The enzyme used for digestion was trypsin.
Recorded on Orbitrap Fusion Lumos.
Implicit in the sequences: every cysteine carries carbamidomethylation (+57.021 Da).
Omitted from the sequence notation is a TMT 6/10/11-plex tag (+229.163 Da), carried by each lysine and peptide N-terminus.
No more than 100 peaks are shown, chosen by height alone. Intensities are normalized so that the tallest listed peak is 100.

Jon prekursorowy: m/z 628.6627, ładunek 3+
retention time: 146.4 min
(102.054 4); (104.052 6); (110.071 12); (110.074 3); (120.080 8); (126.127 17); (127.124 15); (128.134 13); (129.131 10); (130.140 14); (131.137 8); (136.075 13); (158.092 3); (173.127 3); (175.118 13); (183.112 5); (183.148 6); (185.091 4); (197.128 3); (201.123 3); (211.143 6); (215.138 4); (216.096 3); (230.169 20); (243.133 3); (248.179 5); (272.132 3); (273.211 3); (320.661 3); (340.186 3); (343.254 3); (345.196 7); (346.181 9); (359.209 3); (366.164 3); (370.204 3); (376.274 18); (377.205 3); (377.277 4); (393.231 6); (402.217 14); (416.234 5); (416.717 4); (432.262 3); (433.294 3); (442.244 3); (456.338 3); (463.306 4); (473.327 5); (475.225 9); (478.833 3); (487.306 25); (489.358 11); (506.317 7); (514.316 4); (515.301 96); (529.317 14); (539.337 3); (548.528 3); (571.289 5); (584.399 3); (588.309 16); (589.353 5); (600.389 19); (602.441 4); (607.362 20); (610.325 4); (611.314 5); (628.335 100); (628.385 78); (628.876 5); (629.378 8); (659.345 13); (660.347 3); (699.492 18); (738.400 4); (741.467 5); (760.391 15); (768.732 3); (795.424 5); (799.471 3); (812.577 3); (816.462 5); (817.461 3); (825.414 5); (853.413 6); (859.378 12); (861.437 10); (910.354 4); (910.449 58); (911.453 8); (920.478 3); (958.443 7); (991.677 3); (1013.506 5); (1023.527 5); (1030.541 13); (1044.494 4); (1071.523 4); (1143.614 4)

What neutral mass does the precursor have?
M = (m/z − 1.00728) × 3 = 1882.966 Da.

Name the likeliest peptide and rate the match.
YLTMGDLTTALEGNR, probability 99%

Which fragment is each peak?
175.118 y1
346.181 y3
475.225 y4
588.309 y5
659.345 y6
760.391 y7
861.437 y8
393.231 b1
506.317 b2
607.362 b3
738.400 b4
795.424 b5
910.449 b6
1023.527 b7
158.092 y1-17
272.132 y2-17
589.353 b3-18
102.054 imm(E)
104.052 imm(M)
136.075 imm(Y)
230.169 whole tag
126.127 tag reporter
127.124 tag reporter
128.134 tag reporter
129.131 tag reporter
130.140 tag reporter
131.137 tag reporter
660.347 y6 isotope
911.453 b6 isotope

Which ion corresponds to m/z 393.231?
The identity of the m/z 393.231 peak is b1: the first residue (Y), charge 1+.

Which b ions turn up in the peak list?
b1, b2, b3, b4, b5, b6 and b7.